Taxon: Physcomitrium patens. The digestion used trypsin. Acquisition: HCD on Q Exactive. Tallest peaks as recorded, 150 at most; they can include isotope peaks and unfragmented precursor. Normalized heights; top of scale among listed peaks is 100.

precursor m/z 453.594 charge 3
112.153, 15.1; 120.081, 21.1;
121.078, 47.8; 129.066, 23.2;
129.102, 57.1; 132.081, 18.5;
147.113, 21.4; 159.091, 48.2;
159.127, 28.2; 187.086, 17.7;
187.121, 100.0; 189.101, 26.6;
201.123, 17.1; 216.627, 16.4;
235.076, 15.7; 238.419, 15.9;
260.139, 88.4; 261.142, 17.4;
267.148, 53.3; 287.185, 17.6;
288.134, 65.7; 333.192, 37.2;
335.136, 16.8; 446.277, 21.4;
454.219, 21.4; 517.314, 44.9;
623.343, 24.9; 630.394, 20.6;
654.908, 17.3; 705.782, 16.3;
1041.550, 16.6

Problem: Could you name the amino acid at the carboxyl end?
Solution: Lysine [K].

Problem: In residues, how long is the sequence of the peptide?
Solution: It contains 12 residues.

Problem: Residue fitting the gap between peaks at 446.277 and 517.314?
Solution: Here the gap is 71.037, a match for alanine (A) with its residue mass of 71.037.

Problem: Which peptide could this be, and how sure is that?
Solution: ISKDEGVLALWK
Confidence: 99%

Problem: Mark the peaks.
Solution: 129.102 = y1-H2O; 159.091 = Imm-W; 517.314 = y4; 333.192 = y2; 623.343 = y11 2+; 147.113 = y1; 446.277 = y3; 630.394 = y5; 201.123 = b2

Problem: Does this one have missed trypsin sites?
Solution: Missed sites: 1, after K3.

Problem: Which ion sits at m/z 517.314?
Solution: That peak, m/z 517.314, is y4: the last 4 residues (ALWK), charge 1+.

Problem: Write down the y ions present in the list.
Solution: y1, y2, y3, y4, y5 and y11.